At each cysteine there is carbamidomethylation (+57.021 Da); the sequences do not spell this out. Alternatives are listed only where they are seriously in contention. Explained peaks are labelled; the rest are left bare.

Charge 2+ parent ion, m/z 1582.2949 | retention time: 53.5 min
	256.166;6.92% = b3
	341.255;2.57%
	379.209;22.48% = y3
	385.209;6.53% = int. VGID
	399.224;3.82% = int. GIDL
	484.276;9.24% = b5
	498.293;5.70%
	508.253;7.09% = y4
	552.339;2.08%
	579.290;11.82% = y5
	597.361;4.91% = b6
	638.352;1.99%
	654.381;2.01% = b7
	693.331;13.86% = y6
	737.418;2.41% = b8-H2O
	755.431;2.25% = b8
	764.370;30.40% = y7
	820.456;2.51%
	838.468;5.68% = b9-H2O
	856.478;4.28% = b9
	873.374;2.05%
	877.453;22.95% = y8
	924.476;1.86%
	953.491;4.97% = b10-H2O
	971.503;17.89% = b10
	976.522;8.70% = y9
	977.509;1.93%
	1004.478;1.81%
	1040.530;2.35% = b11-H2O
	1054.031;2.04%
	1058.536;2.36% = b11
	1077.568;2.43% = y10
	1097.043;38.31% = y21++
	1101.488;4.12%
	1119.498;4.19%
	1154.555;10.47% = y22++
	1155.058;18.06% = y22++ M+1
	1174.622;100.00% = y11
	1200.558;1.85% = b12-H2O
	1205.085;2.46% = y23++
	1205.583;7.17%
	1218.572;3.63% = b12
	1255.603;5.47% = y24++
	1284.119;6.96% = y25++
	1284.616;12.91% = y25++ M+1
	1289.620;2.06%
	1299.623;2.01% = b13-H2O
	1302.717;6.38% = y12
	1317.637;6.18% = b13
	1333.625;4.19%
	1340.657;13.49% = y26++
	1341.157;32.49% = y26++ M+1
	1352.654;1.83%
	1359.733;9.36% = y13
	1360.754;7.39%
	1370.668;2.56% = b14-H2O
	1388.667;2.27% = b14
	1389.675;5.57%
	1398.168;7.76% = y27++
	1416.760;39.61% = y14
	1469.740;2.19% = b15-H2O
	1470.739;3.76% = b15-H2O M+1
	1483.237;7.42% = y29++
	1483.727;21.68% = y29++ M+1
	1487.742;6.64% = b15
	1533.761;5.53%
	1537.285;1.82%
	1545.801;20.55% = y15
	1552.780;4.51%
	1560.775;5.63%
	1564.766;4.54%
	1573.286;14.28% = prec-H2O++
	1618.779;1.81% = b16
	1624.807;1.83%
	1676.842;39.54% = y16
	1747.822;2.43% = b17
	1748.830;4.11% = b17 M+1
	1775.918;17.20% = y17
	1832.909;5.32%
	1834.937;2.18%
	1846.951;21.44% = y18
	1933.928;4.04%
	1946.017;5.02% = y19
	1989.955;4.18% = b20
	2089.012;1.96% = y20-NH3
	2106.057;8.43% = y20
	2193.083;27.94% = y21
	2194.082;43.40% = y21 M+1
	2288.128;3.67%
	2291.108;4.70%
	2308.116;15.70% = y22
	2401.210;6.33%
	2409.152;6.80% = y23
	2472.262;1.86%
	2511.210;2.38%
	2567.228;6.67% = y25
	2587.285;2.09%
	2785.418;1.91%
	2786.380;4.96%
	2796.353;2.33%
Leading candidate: VVGIDLGTTN[+0.9840]SCVAVMEGGKPTVIANAEGFR, probability 99%
Elemental formula: C135H223N37O46S2; Precursor error: +2.0 ppm; Matched intensity: 86%; Cleavages seen: 27 of 30; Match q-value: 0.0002; Protein: Chaperone protein DnaK2 (dnaK2, P22358); Residues: 4-34; Species: Synechocystis sp.; Measured neutral mass: 3162.575 Da

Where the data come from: organism=Synechocystis sp. PCC 6803 substr. GT-I. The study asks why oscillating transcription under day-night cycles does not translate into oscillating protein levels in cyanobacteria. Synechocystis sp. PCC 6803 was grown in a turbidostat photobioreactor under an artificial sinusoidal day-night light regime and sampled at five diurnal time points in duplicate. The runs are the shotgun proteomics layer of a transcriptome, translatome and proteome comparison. Proteins were proteolysed with trypsin. Spectra were acquired by HCD fragmentation; the instrument was Q Exactive HF.